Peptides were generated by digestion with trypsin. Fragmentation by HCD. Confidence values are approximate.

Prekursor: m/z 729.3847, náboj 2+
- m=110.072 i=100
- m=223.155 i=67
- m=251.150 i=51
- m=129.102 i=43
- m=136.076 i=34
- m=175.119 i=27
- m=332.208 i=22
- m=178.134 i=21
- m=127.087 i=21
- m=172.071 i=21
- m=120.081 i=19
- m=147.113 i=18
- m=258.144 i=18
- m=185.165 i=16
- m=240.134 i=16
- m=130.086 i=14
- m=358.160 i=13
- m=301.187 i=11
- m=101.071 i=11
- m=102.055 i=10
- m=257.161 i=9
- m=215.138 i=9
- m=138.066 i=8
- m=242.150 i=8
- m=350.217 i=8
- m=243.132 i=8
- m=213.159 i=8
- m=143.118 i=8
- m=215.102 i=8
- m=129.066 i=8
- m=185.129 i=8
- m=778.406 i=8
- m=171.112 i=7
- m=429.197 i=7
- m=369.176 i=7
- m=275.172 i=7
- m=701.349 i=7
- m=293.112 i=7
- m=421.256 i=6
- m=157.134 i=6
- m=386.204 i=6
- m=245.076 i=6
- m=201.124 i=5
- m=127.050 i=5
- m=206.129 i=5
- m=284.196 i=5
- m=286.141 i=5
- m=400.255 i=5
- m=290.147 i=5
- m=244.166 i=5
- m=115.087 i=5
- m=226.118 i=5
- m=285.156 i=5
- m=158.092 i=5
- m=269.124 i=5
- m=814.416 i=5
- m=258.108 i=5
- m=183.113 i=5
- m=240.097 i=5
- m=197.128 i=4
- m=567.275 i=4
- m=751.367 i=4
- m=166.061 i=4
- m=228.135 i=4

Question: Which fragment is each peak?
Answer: 147.11 (y(1)+ +K); 275.17 (y(2)+ +Q); 567.28 (y(4)+ +YE); 251.15 (b(2)+ +HL); 350.22 (b(3)+ +V); 421.26 (b(4)+ +A); 778.41 (b(7)+ +LED); 129.10 (y(1)-H2O+); 130.09 (y(1)-NH3+); 257.16 (y(2)-H2O+); 258.14 (y(2)-NH3+); 386.20 (y(3)-H2O+); 332.21 (b(3)-H2O+); 223.16 (a(2)+); 143.12 (internal VA-CO); 157.13 (internal AL-CO); 171.11 (internal VA); 185.13 (internal AL); 185.17 (internal LV-CO); 213.16 (internal LV); 215.14 (internal LE-CO); 240.10 (internal EQ-H2O); 243.13 (internal LE); 245.08 (internal ED); 258.11 (internal EQ); 284.20 (internal LVA); 293.11 (internal YE); 358.16 (internal LED); 429.20 (internal ALED); 101.07 (imm. Q); 102.06 (imm. E); 110.07 (imm. H); 136.08 (imm. Y)

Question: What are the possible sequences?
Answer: HLVALEDIYEQK 99%

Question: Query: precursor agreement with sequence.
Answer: The m/z should be 729.3854 in theory, so the error is -0.9 ppm.

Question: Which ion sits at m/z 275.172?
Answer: The peak at m/z 275.172 comes from y(2)+, that is, the last 2 residues (QK), charge 1+.